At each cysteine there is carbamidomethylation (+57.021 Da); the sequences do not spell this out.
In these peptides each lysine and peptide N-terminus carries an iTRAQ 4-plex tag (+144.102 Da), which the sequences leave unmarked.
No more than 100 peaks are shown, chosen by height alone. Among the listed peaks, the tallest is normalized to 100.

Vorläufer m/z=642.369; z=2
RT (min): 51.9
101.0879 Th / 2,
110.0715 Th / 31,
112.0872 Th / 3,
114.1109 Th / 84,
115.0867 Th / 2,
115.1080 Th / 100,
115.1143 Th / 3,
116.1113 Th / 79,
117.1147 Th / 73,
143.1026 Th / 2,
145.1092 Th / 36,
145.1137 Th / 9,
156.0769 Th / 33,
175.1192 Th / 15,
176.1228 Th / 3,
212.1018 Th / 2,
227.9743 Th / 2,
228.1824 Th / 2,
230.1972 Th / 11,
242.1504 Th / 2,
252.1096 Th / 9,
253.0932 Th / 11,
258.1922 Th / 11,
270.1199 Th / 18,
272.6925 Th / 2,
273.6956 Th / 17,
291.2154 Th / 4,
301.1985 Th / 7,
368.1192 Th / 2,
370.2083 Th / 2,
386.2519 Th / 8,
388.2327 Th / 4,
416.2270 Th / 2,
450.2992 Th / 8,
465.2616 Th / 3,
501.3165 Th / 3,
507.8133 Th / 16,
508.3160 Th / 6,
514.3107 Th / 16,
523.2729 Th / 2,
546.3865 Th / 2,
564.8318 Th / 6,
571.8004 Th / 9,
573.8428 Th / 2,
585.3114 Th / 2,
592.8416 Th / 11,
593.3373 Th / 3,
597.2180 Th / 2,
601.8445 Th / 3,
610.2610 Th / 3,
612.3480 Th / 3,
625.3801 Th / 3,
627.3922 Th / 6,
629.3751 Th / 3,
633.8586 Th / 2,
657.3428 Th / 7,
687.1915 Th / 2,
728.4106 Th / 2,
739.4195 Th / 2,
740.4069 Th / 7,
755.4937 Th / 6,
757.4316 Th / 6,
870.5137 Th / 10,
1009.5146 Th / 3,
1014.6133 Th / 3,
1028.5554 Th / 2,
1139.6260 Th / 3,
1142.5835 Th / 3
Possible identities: {"IQQLKN(deam)NH": "secure, 99%"}
Mods: deamidation on N6
Calculated mass: 1282.7237 Da
Bond coverage: 7 of 7
Taxon: Mus musculus
Precursor neutral mass: 1282.723 Da
Ions assigned:
110.07 → immonium H
114.11 → reporter ion
115.11 → reporter ion
115.11 → reporter ion
116.11 → reporter ion
117.11 → reporter ion
145.11 → intact tag
156.08 → y1
230.20 → a1
242.15 → int QL
252.11 → y2-H2O
253.09 → y2-NH3
258.19 → b1
270.12 → y2
368.12 → y3-NH3
370.21 → int QQL
386.25 → b2
388.23 → int KN(deam)
450.30 → b5++
501.32 → int LKN(deam)
507.81 → b6++
508.32 → b6++ 13C
514.31 → b3
564.83 → b7++
627.39 → b4
629.38 → int QLKN(deam)
633.86 → p-NH3++
657.34 → y4
1009.51 → y7-NH3
1014.61 → b6

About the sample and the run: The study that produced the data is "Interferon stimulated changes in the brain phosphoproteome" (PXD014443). The sample was prepared from Mus musculus. Conditions of this sample: material: primary astrocytes; extract: singly phosphorylated peptides; fraction: 2. For digestion, trypsin was used. Data were collected on Q Exactive.